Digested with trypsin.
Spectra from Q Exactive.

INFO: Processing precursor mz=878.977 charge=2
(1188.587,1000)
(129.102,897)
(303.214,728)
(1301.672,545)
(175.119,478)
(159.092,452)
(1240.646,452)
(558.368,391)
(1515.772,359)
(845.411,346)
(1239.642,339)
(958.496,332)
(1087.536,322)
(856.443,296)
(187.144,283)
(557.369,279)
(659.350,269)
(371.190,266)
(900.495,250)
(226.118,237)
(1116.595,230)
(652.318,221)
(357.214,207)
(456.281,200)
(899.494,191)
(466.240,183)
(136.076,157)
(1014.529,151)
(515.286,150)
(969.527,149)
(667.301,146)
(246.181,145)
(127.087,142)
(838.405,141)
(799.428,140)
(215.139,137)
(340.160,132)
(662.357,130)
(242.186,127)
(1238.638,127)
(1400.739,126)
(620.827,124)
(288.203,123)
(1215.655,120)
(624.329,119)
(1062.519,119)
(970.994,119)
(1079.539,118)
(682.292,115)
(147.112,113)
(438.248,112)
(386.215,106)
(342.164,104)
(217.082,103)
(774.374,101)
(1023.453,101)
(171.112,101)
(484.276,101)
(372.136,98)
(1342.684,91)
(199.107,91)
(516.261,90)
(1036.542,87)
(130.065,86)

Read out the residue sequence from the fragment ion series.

With m/z 878.977 and charge 2+, the precursor has a neutral mass of 1755.939 Da.

y ions in order from the C-terminus, measured from water plus a proton (19.018):
y1 175.119: +156.101 = R
y2 288.203: +113.084 = L/I
y(n) 659.350: +371.147 = a gap, left open
y(n) 774.374: +115.024 = D
y(n) 845.411: +71.037 = A
y(n) 958.496: +113.085 = L/I
y(n) 1087.536: +129.040 = E
y(n) 1188.587: +101.051 = T
y(n) 1301.672: +113.085 = L/I
y(n) 1400.739: +99.067 = V
y(n) 1515.772: +115.033 = D
The gap from the last y ion to the whole peptide (MH+) is 241.17, which corresponds to possibly K + L/I

b ions read from the N-terminal end; the starting point is a proton (1.007):
b2 242.186: +241.179 = possibly K + L/I
b3 357.214: +115.028 = D
b4 456.281: +99.067 = V

That gives <241.179>DVLTELAD<371.147>LR; these steps do not settle the rest. L is written for L/I.

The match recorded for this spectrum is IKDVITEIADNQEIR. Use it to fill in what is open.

The gap of 241.179 is IK, calculated 241.179.
The gap of 371.147 is NQE, calculated 371.144.
Its calculated mass is 1755.937 Da, and the precursor gives 1755.939.

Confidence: 0.99
Explained peaks:
175.119	y1
242.186	b2
288.203	y2
357.214	b3
371.190	int QEI
456.281	b4
659.350	y5
774.374	y6
845.411	y7
958.496	y8
1087.536	y9
1188.587	y10
1301.672	y11
1400.739	y12
1515.772	y13